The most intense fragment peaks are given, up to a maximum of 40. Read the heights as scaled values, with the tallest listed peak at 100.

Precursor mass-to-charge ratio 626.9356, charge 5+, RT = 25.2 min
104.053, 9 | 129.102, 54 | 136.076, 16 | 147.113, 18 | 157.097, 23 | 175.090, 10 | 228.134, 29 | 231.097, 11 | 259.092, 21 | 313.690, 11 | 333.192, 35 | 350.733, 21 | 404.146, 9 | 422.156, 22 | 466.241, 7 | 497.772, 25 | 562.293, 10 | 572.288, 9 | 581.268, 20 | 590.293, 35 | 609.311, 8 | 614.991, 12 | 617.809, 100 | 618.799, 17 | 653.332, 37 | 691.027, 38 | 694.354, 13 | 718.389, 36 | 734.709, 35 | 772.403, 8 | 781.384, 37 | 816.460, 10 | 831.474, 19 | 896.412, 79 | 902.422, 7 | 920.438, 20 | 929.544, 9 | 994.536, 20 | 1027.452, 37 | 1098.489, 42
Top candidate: IGFKPTATLMIDQQTVNRDGEDARLKGR (possible)
Precursor neutral mass: 3129.642 Da
Identified fragments:
y(6)++ 350.73
y(16)+++ 614.99
y(17)+++ 653.33
y(18)+++ 691.03
y(19)+++ 734.71
y(20)+++ 772.40
b(8) 816.46
b(9) 929.54
b(6)-H2O++ 313.69
Imm-M 104.05
Likely interfering peptide: GVAMDSLDQYR [z=2] - b(2) 157.10, b(3) 228.13, y(3) 466.24, y(4) 581.27, y(5) 694.35, y(6) 781.38, y(7) 896.41, y(8) 1027.45, y(9) 1098.49

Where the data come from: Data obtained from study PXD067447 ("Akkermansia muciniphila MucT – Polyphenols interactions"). Taxon: Akkermansia muciniphila ATCC BAA-835. Digestion: trypsin. Precursors were fragmented using HCD; instrument: Orbitrap Exploris 480.